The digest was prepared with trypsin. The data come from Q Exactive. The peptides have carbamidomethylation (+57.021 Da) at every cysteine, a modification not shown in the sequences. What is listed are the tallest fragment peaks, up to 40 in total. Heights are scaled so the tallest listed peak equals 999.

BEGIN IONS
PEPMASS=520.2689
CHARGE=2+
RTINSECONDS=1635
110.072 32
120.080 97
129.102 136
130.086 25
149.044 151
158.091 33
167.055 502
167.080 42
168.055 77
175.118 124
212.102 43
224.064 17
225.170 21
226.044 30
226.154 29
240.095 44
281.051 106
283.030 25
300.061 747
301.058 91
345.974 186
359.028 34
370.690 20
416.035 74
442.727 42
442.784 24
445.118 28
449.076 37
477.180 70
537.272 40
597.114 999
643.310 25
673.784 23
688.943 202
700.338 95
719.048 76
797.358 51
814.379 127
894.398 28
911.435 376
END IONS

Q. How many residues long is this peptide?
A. Peptide length = 9 residues.

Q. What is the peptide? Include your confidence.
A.
1. KPNYGFSAR 0.99

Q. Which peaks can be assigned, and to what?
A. 120.080 -> imm. F | 158.091 -> y1-NH3 | 175.118 -> y1 | 226.154 -> b2 | 537.272 -> y5 | 700.338 -> y6 | 797.358 -> y7-NH3 | 814.379 -> y7 | 894.398 -> y8-NH3 | 911.435 -> y8

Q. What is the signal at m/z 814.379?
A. The ion y7 accounts for m/z 814.379: the last 7 residues (NYGFSAR), charge 1+.

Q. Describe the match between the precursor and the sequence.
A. m/z (calc) = 520.2696; error = -1.4 ppm.

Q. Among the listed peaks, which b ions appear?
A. b2.